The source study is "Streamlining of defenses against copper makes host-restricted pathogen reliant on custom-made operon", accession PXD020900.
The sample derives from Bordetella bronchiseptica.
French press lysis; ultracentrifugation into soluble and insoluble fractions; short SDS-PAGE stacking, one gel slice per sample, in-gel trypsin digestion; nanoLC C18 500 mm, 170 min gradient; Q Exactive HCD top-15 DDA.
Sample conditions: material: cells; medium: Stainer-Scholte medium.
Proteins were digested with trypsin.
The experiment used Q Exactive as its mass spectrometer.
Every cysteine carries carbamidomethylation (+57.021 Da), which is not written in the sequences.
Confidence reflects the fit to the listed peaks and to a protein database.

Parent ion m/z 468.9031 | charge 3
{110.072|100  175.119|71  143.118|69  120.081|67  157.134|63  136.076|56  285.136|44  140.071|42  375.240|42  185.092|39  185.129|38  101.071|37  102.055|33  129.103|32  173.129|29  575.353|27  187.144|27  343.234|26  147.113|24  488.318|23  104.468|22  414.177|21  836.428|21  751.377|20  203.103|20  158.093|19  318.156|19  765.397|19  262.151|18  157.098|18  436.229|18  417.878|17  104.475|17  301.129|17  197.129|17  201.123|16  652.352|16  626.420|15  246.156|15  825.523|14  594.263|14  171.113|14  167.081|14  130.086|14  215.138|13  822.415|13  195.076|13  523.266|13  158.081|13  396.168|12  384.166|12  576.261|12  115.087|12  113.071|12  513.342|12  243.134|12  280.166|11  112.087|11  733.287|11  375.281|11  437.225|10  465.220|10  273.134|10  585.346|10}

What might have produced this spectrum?
M(+15.99)YHVGEPSILSR - 99%

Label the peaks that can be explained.
102.055 [Imm-E]; 110.072 [Imm-H]; 112.087 [Imm-R-NH3]; 136.076 [Imm-Y]; 158.093 [y1-NH3]; 175.119 [y1]; 262.151 [y2]; 375.240 [y3]; 384.166 [b3-CH4SO]; 488.318 [y4]; 575.353 [y5]; 733.287 [b6]

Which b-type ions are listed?
b6.

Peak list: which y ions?
y1, y2, y3, y4 and y5.

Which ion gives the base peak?
The annotation at m/z 110.072 is Imm-H, which stands for the immonium ion of histidine.

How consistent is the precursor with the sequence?
Theoretical m/z = 468.9029, thus error = +0.5 ppm.